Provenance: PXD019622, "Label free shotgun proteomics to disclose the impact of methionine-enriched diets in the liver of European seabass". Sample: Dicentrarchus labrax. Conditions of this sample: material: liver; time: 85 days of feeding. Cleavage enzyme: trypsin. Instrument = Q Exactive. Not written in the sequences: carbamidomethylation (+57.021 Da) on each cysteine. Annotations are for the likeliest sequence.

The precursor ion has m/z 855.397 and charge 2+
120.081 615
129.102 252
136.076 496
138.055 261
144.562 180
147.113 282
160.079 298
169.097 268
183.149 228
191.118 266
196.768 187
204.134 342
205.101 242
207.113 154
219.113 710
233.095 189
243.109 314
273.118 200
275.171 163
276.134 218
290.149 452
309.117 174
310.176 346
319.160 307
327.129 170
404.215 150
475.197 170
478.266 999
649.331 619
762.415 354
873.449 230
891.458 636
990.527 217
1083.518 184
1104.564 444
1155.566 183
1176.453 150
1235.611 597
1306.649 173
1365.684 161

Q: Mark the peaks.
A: 147.113: y1, 310.176: y2, 478.266: y4, 649.331: y6, 762.415: y7, 891.458: y8, 990.527: y9, 1104.564: y10, 1235.611: y11, 1306.649: y12, 233.095: b2, 475.197: b5, 129.102: y1-H2O, 873.449: y8-H2O, 205.101: a2, 169.097: int(PA), 243.109: int(NGA), 273.118: int(TNG), 136.076: Imm-Y

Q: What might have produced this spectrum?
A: MTNGAMNVEIGNPAYK
Probability correct: 90%